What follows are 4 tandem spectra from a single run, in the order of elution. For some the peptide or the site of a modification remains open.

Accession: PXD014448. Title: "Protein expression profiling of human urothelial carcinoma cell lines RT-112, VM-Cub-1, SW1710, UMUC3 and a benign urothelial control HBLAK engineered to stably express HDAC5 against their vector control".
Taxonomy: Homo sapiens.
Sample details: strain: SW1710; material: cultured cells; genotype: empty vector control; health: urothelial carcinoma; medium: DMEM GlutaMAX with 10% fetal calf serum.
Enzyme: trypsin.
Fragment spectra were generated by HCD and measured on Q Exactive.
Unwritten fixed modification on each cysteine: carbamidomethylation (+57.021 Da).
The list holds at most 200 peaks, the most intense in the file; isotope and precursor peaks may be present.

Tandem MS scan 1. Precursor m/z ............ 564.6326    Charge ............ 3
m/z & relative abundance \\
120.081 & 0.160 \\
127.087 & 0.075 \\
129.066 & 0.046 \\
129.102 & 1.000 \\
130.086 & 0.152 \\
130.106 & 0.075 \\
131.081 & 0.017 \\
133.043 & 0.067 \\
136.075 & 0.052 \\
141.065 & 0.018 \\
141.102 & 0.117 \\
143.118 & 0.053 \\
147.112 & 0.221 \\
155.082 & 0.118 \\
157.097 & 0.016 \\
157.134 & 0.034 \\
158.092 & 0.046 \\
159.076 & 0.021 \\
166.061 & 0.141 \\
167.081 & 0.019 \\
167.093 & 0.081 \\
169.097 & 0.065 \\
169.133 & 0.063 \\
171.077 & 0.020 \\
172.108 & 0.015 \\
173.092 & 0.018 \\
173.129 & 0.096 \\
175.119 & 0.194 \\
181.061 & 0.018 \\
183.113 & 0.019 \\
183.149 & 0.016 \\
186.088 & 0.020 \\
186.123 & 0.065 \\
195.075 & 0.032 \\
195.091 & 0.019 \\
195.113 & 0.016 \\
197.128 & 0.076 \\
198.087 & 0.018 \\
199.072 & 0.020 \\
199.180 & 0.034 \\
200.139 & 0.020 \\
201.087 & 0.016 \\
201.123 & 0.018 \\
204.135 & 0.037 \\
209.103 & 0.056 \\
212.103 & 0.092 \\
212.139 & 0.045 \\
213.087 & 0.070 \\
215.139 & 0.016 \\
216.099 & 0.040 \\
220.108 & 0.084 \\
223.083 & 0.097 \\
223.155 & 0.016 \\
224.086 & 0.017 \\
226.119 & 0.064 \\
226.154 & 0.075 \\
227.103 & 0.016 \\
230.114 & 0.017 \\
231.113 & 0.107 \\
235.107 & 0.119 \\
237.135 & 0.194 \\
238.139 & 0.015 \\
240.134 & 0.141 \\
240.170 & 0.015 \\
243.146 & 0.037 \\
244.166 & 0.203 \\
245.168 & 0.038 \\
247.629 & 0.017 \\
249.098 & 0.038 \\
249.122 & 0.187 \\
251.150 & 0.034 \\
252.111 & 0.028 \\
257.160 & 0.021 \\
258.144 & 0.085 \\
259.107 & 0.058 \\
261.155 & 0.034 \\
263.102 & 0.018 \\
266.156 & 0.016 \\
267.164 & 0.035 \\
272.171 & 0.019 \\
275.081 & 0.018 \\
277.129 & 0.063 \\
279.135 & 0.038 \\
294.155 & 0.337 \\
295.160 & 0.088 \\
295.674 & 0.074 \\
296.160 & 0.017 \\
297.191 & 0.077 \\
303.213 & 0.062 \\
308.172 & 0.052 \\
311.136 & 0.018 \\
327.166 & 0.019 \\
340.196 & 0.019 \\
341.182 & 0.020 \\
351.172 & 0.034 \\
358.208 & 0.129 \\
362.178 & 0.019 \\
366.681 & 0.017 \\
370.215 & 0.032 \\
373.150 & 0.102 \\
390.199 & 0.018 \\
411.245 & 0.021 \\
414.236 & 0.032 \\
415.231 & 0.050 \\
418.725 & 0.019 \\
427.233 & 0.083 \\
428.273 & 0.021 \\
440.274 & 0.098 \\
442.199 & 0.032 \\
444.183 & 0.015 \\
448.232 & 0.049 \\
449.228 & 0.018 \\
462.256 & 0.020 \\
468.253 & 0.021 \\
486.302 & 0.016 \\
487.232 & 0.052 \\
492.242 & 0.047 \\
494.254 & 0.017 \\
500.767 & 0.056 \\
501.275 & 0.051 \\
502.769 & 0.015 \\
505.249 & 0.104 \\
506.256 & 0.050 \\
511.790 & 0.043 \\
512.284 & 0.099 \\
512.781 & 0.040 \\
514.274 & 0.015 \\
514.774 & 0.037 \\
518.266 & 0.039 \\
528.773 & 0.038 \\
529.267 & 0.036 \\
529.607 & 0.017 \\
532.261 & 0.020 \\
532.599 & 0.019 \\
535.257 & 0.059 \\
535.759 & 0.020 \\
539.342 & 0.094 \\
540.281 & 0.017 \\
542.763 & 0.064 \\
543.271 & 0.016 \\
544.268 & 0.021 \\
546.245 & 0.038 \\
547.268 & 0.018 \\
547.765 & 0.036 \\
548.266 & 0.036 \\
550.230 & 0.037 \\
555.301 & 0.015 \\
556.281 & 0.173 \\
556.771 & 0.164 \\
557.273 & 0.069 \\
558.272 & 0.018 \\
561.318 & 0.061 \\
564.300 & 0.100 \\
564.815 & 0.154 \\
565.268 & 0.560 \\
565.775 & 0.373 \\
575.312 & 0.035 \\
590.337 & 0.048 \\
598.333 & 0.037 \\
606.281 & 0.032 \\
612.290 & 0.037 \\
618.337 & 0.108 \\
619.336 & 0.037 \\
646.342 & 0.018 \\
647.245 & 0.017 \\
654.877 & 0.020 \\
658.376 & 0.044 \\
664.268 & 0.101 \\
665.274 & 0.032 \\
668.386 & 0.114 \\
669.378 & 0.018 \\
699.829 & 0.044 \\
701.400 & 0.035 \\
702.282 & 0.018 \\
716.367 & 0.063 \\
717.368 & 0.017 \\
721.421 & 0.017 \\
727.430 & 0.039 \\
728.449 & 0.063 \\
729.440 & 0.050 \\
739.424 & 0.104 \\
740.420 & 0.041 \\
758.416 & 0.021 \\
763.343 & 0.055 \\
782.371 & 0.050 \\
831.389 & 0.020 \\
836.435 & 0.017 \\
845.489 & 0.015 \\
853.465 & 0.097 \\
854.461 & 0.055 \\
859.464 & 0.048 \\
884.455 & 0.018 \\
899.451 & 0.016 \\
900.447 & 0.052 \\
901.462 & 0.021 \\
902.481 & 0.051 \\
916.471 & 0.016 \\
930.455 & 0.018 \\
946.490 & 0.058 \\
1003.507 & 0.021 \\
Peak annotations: none made
Match: unknown

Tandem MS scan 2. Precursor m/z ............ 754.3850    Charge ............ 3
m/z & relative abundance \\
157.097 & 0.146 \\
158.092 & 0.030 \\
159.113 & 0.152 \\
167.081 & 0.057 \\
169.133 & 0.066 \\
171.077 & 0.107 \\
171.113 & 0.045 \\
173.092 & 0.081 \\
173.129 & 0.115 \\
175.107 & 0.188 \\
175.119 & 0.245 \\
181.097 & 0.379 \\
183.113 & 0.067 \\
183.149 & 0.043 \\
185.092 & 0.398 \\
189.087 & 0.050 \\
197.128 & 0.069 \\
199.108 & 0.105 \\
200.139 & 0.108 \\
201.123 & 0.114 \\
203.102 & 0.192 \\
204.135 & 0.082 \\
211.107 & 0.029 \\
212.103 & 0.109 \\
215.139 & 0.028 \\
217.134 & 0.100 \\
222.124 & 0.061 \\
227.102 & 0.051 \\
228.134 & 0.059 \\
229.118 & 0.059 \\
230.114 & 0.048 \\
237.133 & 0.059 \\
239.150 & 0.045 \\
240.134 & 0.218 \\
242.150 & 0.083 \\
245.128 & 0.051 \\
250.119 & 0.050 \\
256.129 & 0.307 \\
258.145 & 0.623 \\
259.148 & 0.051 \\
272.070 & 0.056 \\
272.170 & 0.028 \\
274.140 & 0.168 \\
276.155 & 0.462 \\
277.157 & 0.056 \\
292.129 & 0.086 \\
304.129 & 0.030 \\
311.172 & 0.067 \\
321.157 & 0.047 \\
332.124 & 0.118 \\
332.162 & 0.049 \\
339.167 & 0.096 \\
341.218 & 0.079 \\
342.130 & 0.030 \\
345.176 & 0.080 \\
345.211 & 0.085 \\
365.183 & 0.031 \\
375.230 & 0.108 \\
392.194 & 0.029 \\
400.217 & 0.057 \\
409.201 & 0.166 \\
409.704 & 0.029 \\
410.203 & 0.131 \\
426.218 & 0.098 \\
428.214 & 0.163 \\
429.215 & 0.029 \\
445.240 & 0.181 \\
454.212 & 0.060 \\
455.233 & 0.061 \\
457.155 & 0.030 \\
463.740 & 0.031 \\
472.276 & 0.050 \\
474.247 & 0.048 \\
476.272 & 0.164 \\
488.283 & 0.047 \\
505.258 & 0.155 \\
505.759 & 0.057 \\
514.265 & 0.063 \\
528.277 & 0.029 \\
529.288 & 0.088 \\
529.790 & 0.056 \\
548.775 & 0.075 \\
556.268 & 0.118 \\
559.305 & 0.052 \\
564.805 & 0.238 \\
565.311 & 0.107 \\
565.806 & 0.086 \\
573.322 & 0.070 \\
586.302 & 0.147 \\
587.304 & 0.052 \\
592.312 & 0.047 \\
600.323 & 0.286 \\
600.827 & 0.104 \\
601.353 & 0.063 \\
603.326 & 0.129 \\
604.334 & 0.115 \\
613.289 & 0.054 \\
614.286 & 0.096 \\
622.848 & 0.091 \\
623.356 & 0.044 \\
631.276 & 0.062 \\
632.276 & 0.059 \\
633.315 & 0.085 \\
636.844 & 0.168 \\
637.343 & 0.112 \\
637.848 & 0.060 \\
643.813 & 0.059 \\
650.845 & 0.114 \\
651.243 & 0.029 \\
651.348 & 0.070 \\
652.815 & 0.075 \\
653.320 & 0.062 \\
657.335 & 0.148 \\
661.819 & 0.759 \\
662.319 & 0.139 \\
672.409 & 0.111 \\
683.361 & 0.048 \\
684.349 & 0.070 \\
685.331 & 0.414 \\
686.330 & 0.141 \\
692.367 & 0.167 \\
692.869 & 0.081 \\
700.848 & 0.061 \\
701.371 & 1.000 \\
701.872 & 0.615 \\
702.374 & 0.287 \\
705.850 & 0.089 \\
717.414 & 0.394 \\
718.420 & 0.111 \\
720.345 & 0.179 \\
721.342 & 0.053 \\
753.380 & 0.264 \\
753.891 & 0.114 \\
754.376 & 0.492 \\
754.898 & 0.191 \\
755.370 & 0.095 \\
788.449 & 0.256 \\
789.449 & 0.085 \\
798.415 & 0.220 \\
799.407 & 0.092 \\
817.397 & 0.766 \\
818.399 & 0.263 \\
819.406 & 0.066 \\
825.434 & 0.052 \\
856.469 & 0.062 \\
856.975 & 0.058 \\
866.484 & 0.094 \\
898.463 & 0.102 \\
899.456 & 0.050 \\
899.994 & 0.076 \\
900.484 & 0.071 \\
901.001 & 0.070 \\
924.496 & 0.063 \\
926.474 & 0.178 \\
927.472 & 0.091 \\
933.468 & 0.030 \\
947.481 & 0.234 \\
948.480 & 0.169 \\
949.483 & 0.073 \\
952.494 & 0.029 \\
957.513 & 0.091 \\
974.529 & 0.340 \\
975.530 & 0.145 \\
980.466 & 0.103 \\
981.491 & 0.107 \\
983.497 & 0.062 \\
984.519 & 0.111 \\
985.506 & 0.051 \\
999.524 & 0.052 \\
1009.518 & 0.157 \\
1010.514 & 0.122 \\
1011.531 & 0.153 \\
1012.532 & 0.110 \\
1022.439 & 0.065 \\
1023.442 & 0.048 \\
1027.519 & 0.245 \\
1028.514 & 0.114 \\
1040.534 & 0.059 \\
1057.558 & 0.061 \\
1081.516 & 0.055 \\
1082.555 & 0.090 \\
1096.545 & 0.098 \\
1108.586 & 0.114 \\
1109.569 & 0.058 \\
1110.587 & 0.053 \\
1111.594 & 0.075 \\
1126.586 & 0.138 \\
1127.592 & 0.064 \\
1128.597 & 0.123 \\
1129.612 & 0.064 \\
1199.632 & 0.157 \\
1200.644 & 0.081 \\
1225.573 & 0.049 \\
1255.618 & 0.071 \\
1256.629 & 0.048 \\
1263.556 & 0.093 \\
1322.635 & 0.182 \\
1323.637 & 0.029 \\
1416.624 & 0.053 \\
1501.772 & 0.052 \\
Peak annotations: none made
Match: no peptide assigned

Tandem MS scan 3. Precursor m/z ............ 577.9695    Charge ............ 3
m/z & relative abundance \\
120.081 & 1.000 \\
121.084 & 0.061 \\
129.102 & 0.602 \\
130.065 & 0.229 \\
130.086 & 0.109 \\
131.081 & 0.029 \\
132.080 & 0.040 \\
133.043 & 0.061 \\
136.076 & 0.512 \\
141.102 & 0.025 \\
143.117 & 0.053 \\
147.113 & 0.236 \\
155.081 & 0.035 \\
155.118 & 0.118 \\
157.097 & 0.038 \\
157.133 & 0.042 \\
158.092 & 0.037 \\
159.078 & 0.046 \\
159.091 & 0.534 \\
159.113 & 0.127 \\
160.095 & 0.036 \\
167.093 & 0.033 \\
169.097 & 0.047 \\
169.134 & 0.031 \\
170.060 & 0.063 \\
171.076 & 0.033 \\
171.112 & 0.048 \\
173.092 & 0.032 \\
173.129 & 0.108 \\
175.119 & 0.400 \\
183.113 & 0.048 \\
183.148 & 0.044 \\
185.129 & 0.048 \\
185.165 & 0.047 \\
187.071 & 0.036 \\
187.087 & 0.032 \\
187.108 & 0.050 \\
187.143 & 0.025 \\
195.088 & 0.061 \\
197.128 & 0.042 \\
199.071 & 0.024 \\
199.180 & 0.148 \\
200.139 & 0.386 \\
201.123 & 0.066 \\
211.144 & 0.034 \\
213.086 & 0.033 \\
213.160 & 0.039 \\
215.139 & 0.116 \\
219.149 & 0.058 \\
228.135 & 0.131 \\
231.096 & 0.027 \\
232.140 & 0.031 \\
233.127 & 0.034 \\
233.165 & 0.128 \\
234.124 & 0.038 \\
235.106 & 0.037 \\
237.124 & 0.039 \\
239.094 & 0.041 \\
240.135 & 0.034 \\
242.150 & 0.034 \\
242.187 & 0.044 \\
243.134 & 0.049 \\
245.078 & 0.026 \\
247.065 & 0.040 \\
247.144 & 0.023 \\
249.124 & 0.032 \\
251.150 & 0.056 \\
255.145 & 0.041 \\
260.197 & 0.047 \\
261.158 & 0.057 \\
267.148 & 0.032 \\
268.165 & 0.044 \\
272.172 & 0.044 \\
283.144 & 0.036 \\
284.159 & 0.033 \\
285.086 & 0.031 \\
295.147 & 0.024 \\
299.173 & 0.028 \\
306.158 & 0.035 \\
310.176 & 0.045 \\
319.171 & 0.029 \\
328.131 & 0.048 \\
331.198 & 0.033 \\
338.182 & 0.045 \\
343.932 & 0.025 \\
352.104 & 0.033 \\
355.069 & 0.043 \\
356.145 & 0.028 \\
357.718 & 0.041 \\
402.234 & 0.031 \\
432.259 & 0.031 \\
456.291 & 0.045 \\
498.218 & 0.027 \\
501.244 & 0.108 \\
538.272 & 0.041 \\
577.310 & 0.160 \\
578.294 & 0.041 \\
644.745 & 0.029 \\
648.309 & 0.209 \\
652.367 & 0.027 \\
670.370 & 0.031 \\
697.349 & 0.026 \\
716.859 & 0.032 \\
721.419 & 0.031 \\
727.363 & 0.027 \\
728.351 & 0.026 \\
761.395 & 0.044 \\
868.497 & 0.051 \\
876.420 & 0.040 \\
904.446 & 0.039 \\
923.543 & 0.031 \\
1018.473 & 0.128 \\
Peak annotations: imm(F) 120.081 | imm(W) 159.091 | imm(Y) 136.076 | y1 175.119 | y4 648.309 | y3 501.244 | imm(F) iso1 121.084 | y2 338.182 | y5 761.395 | b2 242.187 | y6 876.420 | y1-NH3 158.092 | imm(W) iso1 160.095 | b3-H2O(2+) 169.134 | b6-NH3 652.367 | b11(2+) 697.349
Match: IKIEANWDLFYYR picked at isotope +1
Confidence: strong
Protein: DnaJ homolog subfamily C member 13 (DNAJC13, O75165)

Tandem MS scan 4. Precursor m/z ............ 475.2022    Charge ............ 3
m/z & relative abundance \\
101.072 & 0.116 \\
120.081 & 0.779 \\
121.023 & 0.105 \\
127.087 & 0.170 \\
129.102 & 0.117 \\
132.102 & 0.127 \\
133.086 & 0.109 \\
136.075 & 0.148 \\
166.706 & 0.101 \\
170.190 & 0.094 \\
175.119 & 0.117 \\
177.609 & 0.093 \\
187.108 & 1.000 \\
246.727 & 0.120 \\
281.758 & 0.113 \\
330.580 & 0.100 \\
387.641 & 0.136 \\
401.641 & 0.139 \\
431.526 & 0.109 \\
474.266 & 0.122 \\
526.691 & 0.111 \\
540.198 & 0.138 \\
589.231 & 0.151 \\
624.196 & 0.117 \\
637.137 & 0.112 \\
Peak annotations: none made
Match: no peptide assigned